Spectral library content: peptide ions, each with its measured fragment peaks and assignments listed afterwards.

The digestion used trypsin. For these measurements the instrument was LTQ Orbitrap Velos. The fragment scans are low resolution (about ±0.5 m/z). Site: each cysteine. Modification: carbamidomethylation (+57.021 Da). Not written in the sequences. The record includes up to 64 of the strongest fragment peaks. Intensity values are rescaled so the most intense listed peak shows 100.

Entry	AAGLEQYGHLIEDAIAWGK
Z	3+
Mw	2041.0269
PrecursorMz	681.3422
m/z,Intensity,Annotation
390.20,11,y3
432.22,18,
461.26,21,y4
520.63,13,
563.40,23,
574.36,26,y5
577.41,26,b11^2 or y15^3
614.57,16,
633.75,10,
635.46,12,
638.55,12,
639.56,11,
642.00,24,b12^2
645.29,22,y6
647.36,12,
650.56,13,
652.45,10,
654.44,16,
655.45,28,y12^2
657.48,11,
658.53,17,
660.63,13,
662.46,28,
663.43,24,
664.42,23,
665.53,13,
666.59,21,
667.63,15,
668.47,11,
669.56,22,
671.11,31,
672.07,20,
699.48,22,b13^2
733.48,10,
734.71,29,
735.33,17,
736.21,10,
737.12,22,y13^2
738.23,11,
739.11,14,
740.12,13,
755.57,14,
760.15,31,
767.38,10,
770.55,10,
787.25,11,
791.60,24,b15^2
792.47,13,
795.37,16,
800.96,28,y14^2
804.57,17,
805.65,11,
824.68,15,
825.65,10,
826.75,16,
827.45,26,
856.56,21,
865.55,84,y15^2
889.40,46,y8
890.48,17,y8 M+1
919.75,13,
920.53,10,
921.83,11,
950.63,100,y17^2
Confidence in the match: very likely, 90%

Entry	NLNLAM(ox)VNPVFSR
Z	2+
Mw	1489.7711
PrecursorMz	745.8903
m/z,Intensity,Annotation
342.21,14,b3
409.26,21,y3
455.28,23,b4
509.33,12,b5-NH3
526.32,15,b5
584.98,61,
605.40,66,y5
606.42,17,y5 M+1
617.36,16,
632.54,38,y11^2
637.58,14,
673.33,19,b6
694.52,12,
700.61,12,
701.53,15,
702.54,35,
705.52,12,
708.60,21,
709.65,15,
710.54,12,
713.63,22,
714.55,20,
715.61,14,
717.58,13,
718.59,16,
719.44,97,y6
720.47,41,y6 M+1
721.63,17,
722.67,19,
723.60,25,
724.62,15,
725.67,13,
726.57,30,
727.57,68,
728.49,79,
729.53,27,
732.37,20,
733.30,37,
734.34,17,
735.59,33,
736.52,25,
755.46,25,b7-NH3
772.43,29,b7
818.46,34,y7
819.48,14,y7 M+1
850.61,35,
851.53,13,
869.44,20,b8-NH3
886.44,23,b8
887.47,14,b8 M+1
907.16,100,
908.13,31,
909.17,12,
965.51,47,y8
966.52,19,
972.53,13,
1004.80,14,
1036.48,82,y9
1037.46,35,y9 M+1
1062.22,21,
1082.56,14,b10
1149.57,23,y10
1168.70,17,
1229.67,12,b11
Confidence in the match: near certain, 99%

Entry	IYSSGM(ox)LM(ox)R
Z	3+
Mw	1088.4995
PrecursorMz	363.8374
m/z,Intensity,Annotation
175.10,24,y1
181.10,8,
187.08,7,
218.27,6,
227.22,7,
237.14,24,
249.02,11,
254.75,19,b5^2
259.47,7,
265.13,36,
277.68,18,
291.71,92,y4^2
299.53,9,
306.15,6,
310.31,7,
311.30,8,
319.25,20,
320.22,45,y5^2
321.51,7,
322.26,100,y2
323.24,16,
326.76,41,
328.23,37,b6^2
334.25,6,
335.30,8,
336.44,12,
338.22,28,
341.49,8,
342.72,16,
345.25,13,
346.20,14,b3-H2O
347.22,7,
348.45,7,
352.07,7,
353.98,20,
354.99,17,
355.80,6,
370.73,17,
375.86,8,b7-H2O^2
384.65,16,
385.34,9,
404.38,20,
412.34,12,
413.38,90,
414.18,6,
421.41,12,
435.32,34,y3
436.35,8,y3 M+1
450.44,12,
451.37,34,b4
452.35,8,b4 M+1
453.30,23,
454.27,11,
492.34,12,
508.35,74,b5
509.34,19,b5 M+1
553.42,35,
582.27,23,y4
621.36,8,
637.35,13,
639.42,13,y5
652.49,19,
655.29,28,b6
656.38,8,b6 M+1
Confidence in the match: very likely, 95%

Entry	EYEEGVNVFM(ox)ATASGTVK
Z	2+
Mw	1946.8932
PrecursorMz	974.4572
m/z,Intensity,Annotation
367.25,12,
395.20,15,
491.27,10,y5
515.27,100,
516.22,22,
558.30,22,
616.29,56,
617.37,17,
645.34,17,y7-H2O
663.35,12,y7
695.95,36,
707.27,12,b6
734.41,16,y8
768.62,11,
777.56,32,
779.45,17,
807.39,12,
821.35,11,b7
828.59,11,y16^2
859.38,11,
860.41,52,
862.57,26,
876.46,10,
881.43,22,y9
882.49,12,y9 M+1
902.39,20,b8-H2O
903.45,19,
907.18,30,
908.25,13,
920.41,24,b8
921.34,12,b8 M+1
922.31,14,
923.08,10,
930.52,18,
931.57,10,
938.60,11,
942.57,17,
945.66,10,
948.10,20,
956.53,93,
957.51,65,
958.48,12,
964.84,13,
965.63,19,precursor-H2O^2
1028.49,49,y10
1029.48,25,y10 M+1
1030.46,10,
1127.53,14,y11
1169.53,11,
1241.58,58,y12
1242.59,32,y12 M+1
1243.59,12,
1303.61,33,
1304.57,22,
1332.56,27,
1333.60,28,
1390.54,35,
1391.59,26,
1397.74,12,y14
1398.71,10,y14 M+1
1416.63,14,
1433.56,39,
1434.58,29,
1435.66,11,
Confidence in the match: very likely, 90%

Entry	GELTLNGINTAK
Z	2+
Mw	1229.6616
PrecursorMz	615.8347
m/z,Intensity,Annotation
300.13,13,b3
383.19,13,b4-H2O
401.24,20,b4
433.28,32,y4
496.31,29,b5-H2O
497.32,13,
501.38,11,
514.11,42,
515.17,12,
522.04,37,
522.93,53,y10^2
546.40,11,y5
547.45,11,
555.45,11,
558.54,11,
565.16,12,
569.20,19,
570.20,16,
571.34,85,
572.38,26,
576.54,13,
577.63,12,
578.59,14,
579.53,13,
580.48,14,
581.47,14,
583.46,12,
584.15,13,
585.11,21,
586.10,16,
588.12,20,
589.34,23,
590.47,13,
591.50,13,
592.49,24,
593.49,27,
594.54,21,
595.61,16,
596.69,46,
597.56,60,
598.47,78,
599.52,21,
600.51,17,
602.61,32,
603.50,73,y6
604.42,28,y6 M+1
605.54,76,
606.61,100,precursor-H2O^2
607.39,36,
717.39,89,y7
718.38,26,y7 M+1
781.37,14,b8-NH3
782.37,15,
783.40,15,
798.44,12,b8
830.47,32,y8
831.49,13,y8 M+1
912.40,20,b9
913.45,12,b9 M+1
931.51,37,y9
932.48,15,y9 M+1
1001.39,16,
1043.40,14,
1044.48,12,
Confidence in the match: near certain, 99%

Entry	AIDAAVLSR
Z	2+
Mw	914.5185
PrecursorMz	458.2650
m/z,Intensity,Annotation
142.16,6,
157.07,11,a2 or y1-H2O
175.06,6,y1
183.09,7,
185.08,14,b2
187.11,12,
197.05,14,
201.07,6,
211.09,7,
215.10,22,
262.15,24,y2
300.12,10,b3
326.18,31,
327.19,6,
371.18,15,b4
373.23,41,
374.23,7,
375.27,29,y3
394.25,6,
402.38,16,
427.49,7,
429.37,5,
431.49,6,
436.99,5,
439.17,6,
440.40,17,
441.41,19,
442.32,32,b5
443.41,12,b5 M+1
444.28,38,
445.26,17,
446.32,8,
448.64,24,
449.61,85,precursor-H2O^2
450.27,38,
473.27,23,
474.31,38,y4
475.34,8,y4 M+1
541.33,24,b6
542.31,7,b6 M+1
543.25,8,
544.26,20,
545.32,28,y5
546.34,7,y5 M+1
587.37,10,
591.32,39,
592.31,12,
600.49,6,
616.37,11,y6
654.42,21,b7
655.42,10,b7 M+1
657.44,6,
688.37,35,
689.36,10,
702.39,100,
703.40,34,
720.37,18,
721.38,7,
731.37,75,y7
732.38,26,y7 M+1
733.41,6,
741.38,6,b8
803.42,34,
804.41,12,
Confidence in the match: near certain, 99%